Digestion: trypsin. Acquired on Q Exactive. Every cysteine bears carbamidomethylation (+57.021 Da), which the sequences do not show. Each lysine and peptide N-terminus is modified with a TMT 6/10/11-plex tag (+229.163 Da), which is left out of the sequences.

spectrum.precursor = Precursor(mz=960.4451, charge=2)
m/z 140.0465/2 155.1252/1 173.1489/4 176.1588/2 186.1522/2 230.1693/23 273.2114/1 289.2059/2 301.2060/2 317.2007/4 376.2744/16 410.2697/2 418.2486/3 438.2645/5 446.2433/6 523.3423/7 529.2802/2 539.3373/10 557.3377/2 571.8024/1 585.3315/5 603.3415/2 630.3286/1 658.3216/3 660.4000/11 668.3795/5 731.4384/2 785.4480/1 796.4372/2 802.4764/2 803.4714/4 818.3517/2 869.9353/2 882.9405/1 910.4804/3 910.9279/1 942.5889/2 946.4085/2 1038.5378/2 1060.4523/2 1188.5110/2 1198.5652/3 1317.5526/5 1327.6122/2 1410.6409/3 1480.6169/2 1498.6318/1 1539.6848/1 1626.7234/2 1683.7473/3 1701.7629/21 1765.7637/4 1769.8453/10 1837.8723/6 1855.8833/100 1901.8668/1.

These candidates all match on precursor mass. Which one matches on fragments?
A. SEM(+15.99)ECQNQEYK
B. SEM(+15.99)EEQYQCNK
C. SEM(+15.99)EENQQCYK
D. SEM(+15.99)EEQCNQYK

Option A.

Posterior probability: 99%
Peak annotations: cleaved tag 230.1693 | a1 289.2059 | b1 317.2007 | y1 376.2744 | a2 418.2486 | b2 446.2433 | b3-CH4SO 529.2802 | y2 539.3373 | b4-CH4SO 658.3216 | y3 668.3795 | y4 796.4372 | b5-CH4SO 818.3517 | y5 910.4804 | b6-CH4SO 946.4085 | y6 1038.5378 | b7-CH4SO 1060.4523 | b8-CH4SO 1188.5110 | y7 1198.5652 | b9-CH4SO 1317.5526 | y8 1327.6122 | y9-CH4SO 1410.6409 | b10-CH4SO 1480.6169 | y10-CH4SO 1539.6848